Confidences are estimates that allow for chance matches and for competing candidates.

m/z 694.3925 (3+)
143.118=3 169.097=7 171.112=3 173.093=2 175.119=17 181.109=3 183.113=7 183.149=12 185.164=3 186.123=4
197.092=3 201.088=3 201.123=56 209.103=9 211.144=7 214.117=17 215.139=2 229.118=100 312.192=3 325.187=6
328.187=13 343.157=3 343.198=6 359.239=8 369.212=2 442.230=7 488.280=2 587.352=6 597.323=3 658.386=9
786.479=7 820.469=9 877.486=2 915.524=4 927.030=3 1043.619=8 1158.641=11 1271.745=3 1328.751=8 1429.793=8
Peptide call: VEVNPLTGIDKEKAVEIAR [confident]
Theoretical neutral mass: 2080.1528 Da
Matched intensity: 88%
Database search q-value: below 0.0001
Neutral mass: 2080.156 Da
Residues whose order the peaks leave open: V1-E2, P5-L6, I17-A18
Annotation: [(175.119, "y1"), (359.239, "y3"), (488.280, "y4"), (587.352, "y5"), (658.386, "y6"), (786.479, "y7"), (915.524, "y8"), (1043.619, "y9"), (1158.641, "y10"), (1271.745, "y11"), (1328.751, "y12"), (1429.793, "y13"), (820.469, "y15(2+)"), (877.486, "y16(2+)"), (927.030, "y17(2+)"), (229.118, "b2"), (328.187, "b3"), (442.230, "b4"), (201.123, "a2"), (143.118, "GI-28 internal"), (171.112, "GI internal"), (183.149, "PL-28 internal"), (186.123, "VN-28 internal"), (211.144, "PL internal"), (214.117, "VN internal"), (215.139, "LT internal"), (312.192, "PLT internal"), (325.187, "NPL internal"), (369.212, "PLTG internal"), (597.323, "PLTGID internal")]

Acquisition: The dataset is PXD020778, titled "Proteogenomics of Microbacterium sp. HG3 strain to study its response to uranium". Organism(s): Microbacterium sp. Sample conditions: strain: HG3. Peptides were generated by digestion with trypsin. The instrument used was Q Exactive HF.